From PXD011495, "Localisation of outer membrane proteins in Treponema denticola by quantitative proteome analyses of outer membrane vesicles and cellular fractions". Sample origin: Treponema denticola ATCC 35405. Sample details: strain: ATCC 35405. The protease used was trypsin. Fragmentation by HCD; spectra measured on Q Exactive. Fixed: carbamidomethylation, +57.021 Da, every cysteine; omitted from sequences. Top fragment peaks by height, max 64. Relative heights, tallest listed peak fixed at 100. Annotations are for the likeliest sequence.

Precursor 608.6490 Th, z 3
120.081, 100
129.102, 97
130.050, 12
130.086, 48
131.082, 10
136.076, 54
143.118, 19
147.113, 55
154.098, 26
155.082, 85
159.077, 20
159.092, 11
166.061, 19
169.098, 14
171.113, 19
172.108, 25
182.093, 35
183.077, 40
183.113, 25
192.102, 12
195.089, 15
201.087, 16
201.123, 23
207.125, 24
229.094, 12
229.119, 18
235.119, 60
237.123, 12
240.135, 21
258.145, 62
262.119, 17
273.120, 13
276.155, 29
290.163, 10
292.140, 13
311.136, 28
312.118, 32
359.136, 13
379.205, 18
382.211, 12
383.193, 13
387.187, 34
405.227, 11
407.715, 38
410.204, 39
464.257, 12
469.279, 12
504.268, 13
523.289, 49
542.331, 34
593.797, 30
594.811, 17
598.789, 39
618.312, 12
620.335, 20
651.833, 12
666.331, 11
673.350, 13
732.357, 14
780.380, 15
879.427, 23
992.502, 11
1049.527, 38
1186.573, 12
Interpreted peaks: 120.081: imm. F, 129.102: y1-H2O, 130.086: y1-NH3, 143.118: internal GL-CO, 147.113: y1, 171.113: internal GL, 172.108: a2, 182.093: b2-H2O, 183.077: b2-NH3, 195.089: internal HG, 201.087: internal AE, 201.123: internal EV-CO, 207.125: internal PH-CO, 229.094: internal NN, 229.119: internal EV, 235.119: internal PH, 258.145: y2-H2O, 262.119: internal FN, 276.155: y2, 292.140: internal PHG, 311.136: b3-H2O, 312.118: b3-NH3, 379.205: b7-H2O^2, 387.187: y3-H2O, 405.227: internal LPHG, 407.715: b8-H2O^2, 410.204: b4-H2O, 464.257: b9-H2O^2, 504.268: y4, 523.289: b5-H2O, 593.797: y10^2, 594.811: b11-H2O^2, 618.312: y5, 620.335: b6-H2O, 651.833: b12-H2O^2, 732.357: y6, 879.427: y7, 992.502: y8, 1049.527: y9, 1186.573: y10
ID: QAEVLPHGLFNNVEEK (high, 99%)
Calculated monoisotopic mass: 1822.9214 Da
Bond coverage: 9 of 15
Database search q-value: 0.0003
Taxon: Treponema denticola
Measured neutral mass: 1822.925 Da
Order not shown by the fragments: Q1-P6, V13-E14